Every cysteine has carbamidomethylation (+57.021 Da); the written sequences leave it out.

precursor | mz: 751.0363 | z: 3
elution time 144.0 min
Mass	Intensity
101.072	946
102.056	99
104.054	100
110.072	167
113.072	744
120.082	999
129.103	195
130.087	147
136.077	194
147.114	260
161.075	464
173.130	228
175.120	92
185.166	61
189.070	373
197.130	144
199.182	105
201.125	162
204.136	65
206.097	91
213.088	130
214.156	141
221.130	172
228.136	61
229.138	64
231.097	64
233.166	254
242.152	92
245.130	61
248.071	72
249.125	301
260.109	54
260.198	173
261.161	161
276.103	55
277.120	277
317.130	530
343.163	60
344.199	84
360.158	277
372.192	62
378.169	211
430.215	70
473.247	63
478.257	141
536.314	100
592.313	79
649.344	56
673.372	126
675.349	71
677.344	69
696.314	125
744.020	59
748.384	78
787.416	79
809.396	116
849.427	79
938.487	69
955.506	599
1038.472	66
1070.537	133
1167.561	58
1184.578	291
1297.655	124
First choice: GMQLFETFINDPANHFEIK, probability 99%
Error: +4.1 ppm
Bonds covered: 12 of 18
Annotation: 147.114 -> y1 | 260.198 -> y2 | 536.314 -> y4 | 673.372 -> y5 | 787.416 -> y6 | 955.506 -> y8 | 478.257 -> y8^2 | 1070.537 -> y9 | 1184.578 -> y10 | 1297.655 -> y11 | 189.070 -> b2 | 317.130 -> b3 | 430.215 -> b4 | 129.103 -> y1-H2O | 130.087 -> y1-NH3 | 938.487 -> y8-NH3 | 1167.561 -> y10-NH3 | 161.075 -> a2 | 213.088 -> int(DP) | 214.156 -> int(QL-CO) | 221.130 -> int(TF-CO) | 228.136 -> int(IN) | 231.097 -> int(ET) | 233.166 -> int(LF-CO) | 242.152 -> int(QL) | 249.125 -> int(TF) | 260.109 -> int(MQ) | 261.161 -> int(LF) | 277.120 -> int(FE) | 343.163 -> int(IND) | 360.158 -> int(FET-H2O) | 378.169 -> int(FET) | 696.314 -> int(PANHFE) | 101.072 -> imm(Q) | 102.056 -> imm(E) | 104.054 -> imm(M) | 110.072 -> imm(H) | 120.082 -> imm(F)

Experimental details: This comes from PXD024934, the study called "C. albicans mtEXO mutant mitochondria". Derived from Candida albicans. Sample details: material: isolated mitochondria; extract: FASP trypsin digest. Digestion protease: trypsin. The peptide ions were fragmented by HCD; the mass spectrometer was LTQ Orbitrap Elite.